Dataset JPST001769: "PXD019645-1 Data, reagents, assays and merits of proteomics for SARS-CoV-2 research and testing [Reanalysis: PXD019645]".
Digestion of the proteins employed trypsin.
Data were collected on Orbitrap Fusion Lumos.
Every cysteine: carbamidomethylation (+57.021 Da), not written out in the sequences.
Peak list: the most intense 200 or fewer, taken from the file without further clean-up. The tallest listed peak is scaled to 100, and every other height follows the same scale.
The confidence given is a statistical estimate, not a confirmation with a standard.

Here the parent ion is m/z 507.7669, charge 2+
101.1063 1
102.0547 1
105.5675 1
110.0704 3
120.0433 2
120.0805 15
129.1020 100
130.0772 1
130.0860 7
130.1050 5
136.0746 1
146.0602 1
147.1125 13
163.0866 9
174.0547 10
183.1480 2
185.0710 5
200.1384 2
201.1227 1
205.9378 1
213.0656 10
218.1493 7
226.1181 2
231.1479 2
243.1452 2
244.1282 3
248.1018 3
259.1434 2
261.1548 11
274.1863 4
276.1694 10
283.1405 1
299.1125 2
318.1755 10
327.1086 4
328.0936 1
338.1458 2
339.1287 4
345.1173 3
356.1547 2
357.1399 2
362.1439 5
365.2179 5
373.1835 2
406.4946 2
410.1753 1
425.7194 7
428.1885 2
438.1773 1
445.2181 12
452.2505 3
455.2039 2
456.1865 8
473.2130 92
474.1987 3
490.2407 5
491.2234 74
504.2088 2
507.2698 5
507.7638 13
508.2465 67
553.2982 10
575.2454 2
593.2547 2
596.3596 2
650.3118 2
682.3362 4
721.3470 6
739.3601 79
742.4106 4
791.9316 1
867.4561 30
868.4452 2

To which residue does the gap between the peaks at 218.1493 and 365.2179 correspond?
They sit 147.0686 apart, and that matches phenylalanine (F) (residue mass 147.0684).

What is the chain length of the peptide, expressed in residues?
9 residues long.

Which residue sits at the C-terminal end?
That is lysine (K).

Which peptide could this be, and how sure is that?
FKGETSFAK
Estimated confidence: secure

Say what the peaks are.
147.1125	y1
218.1493	y2
365.2179	y3
452.2505	y4
553.2982	y5
682.3362	y6
739.3601	y7
867.4561	y8
276.1694	b2
650.3118	b6
129.1020	y1-H2O
130.0860	y1-NH3
200.1384	y2-H2O
201.1227	y2-NH3
721.3470	y7-H2O
425.7194	y8-NH3^2+
259.1434	b2-NH3
507.7638	precursor^2+
101.1063	imm(K)
102.0547	imm(E)
120.0805	imm(F)
130.1050	y1-H2O M+1

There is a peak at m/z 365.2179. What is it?
Assignment for m/z 365.2179: y3, i.e. the last 3 residues (FAK), charge 1+.

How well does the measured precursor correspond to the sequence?
Expected m/z 507.7664; deviation +1.0 ppm.

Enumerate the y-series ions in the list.
y1, y2, y3, y4, y5, y6, y7 and y8.